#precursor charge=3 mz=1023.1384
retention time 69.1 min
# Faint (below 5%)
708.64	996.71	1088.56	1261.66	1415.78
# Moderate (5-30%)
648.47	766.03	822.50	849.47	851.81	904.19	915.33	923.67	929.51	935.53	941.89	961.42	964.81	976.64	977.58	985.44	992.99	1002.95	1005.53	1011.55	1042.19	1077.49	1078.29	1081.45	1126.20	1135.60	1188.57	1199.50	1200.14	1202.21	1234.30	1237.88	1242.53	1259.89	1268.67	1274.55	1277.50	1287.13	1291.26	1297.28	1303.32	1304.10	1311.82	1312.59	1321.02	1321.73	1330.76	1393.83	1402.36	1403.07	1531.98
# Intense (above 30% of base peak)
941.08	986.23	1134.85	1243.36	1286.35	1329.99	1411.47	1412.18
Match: FVYSSSENAIYYLN[Deamidated]GHDGSLYYTGFAK (probable, 95%)
PTMs: deamidation on N14 | Monoisotopic mass: 3066.3923 Da | Mass error: +0.3 ppm | Share of listed intensity explained: 51% | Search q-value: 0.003 | Measured neutral mass: 3066.393 Da | Order not fixed by the main ion series: F1-V2, I10-Y11, G15-L20, Y21-K27
Ions assigned: 849.47 y7; 1415.78 y13; 708.64 y13++; 766.03 y14++; 822.50 y15++; 904.19 y16++; 1042.19 y18++; 1077.49 y19++; 1134.85 y20++; 1199.50 y21++; 1242.53 y22++; 1286.35 y23++; 1329.99 y24++; 1411.47 y25++; 941.08 y25+++; 1261.66 b11; 1088.56 y10-H2O; 1402.36 y25-H2O++; 1081.45 b10-NH3; 985.44 b9 or y17++

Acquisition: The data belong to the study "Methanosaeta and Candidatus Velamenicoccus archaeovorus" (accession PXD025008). enzyme=trypsin. Mass spectrometer LTQ Orbitrap Velos, fragmentation CID. Fragment tolerance: 0.5 m/z.